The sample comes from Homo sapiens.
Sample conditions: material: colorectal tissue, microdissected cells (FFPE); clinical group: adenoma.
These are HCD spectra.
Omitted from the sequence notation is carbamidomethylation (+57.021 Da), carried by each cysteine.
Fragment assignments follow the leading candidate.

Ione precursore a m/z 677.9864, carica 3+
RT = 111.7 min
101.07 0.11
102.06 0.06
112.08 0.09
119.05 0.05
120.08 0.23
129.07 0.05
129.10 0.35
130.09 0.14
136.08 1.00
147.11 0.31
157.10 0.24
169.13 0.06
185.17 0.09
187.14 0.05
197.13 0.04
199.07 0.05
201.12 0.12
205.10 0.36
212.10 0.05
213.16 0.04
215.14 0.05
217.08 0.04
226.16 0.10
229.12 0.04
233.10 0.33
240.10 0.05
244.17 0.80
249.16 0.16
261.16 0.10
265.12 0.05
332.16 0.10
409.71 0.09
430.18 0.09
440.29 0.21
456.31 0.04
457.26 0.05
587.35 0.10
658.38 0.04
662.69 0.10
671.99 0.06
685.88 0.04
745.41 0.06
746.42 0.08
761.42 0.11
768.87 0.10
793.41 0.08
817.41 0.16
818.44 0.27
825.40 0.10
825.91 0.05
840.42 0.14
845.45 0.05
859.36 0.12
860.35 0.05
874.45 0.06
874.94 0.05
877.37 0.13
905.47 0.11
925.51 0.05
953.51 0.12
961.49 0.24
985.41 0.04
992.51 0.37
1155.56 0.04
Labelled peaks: y1+ +K at 147.11, y2+ +P at 244.17, y4+ +PV at 440.29, y5+ +F at 587.35, y7+ +SS at 761.42, y8+ +G at 818.44, y9+ +S at 905.47, y10+ +S at 992.51, y11+ +Y at 1155.56, b2+ +TM at 233.10, b3+ +V at 332.16, b8+ at 877.37, y1-H2O+ at 129.10, y1-NH3+ at 130.09, y2-H2O+ at 226.16, b8-H2O+ at 859.36, b8-NH3+ at 860.35, a2+ at 205.10, p-H2O+++ at 671.99, internal-PV-CO at 169.13, internal-PV at 197.13, internal-SE-H2O at 199.07, internal-SE at 217.08, internal-TY at 265.12, E immonium at 102.06, F immonium at 120.08, Y immonium at 136.08
Proposed sequence: TMVNSENTYSSGSSFPVPK
Confidence: confident, 99%
PTMs: none
Chemical formula: C87H134N22O32S
Monoisotopic mass: 2030.9255 Da
Precursor error: +5.8 ppm
Matched intensity: 64%
Bond coverage: 11 of 18
Protein match: Desmoglein-2 (DSG2, Q14126)
Residues: 874-892
Organism: Homo sapiens
Precursor neutral mass: 2030.937 Da
Residues the ladder does not order: T1-M2, N4-T8, P16-V17